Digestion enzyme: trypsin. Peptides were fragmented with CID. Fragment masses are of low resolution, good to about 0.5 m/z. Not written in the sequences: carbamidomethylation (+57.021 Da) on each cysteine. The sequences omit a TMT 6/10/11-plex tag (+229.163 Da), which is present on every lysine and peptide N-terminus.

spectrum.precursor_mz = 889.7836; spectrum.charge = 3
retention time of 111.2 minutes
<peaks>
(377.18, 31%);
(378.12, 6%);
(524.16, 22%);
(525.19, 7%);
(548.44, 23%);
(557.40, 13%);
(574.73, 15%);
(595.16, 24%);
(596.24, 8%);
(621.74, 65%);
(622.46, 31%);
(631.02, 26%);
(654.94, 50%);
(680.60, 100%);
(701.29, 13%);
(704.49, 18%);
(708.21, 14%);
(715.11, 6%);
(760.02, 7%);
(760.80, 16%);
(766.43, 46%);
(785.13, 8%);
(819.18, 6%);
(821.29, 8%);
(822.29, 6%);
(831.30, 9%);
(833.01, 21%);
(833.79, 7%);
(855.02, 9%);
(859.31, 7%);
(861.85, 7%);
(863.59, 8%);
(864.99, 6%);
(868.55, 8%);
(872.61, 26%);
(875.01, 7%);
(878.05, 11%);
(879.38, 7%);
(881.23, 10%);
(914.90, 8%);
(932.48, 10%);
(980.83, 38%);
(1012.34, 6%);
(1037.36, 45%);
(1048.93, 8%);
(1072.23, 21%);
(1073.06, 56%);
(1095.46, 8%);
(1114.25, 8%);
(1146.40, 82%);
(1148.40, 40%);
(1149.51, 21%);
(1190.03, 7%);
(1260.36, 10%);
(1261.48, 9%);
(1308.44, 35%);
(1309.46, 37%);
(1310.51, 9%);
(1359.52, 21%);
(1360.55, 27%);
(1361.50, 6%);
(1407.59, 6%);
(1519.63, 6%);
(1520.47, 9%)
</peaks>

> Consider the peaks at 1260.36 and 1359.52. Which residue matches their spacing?
The gap amounts to 99.16; the matching residue is valine (V) at residue mass 99.07.

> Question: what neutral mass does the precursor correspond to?
Applying (m/z − 1.00728) × 3 yields 2666.329 Da.

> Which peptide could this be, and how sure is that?
FYPLDFTFVCPTEIIAFSDR (confidence 0.99)

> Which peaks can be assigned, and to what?
y4 (524.16); y5 (595.16); y6 (708.21); y7 (821.29); y10 (1148.40); y10^2 (574.73); y11 (1308.44); y11^2 (654.94); y12 (1407.59); y12^2 (704.49); b6 (1012.34); b7^2 (557.40); b8 (1260.36); b9 (1359.52); b10 (1519.63); b10^2 (760.80); b12^2 (859.31); b14^2 (980.83); b15^2 (1037.36); y8-H2O (932.48); b7-H2O (1095.46); b13-H2O^2 (914.90); y3 or b1 (377.18); y19^2 or b17^2 (1146.40); y4 M+1 (525.19); y5 M+1 (596.24); y10 M+1 (1149.51); b8 M+1 (1261.48)

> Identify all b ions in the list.
b6, b7, b8, b9, b10, b12, b14 and b15.

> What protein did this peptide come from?
Peroxiredoxin-1 (Prdx1, P35700), residues 43 to 62.

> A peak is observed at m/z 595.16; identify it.
m/z 595.16 is identified as y5, representing the last 5 residues (AFSDR), charge 1+.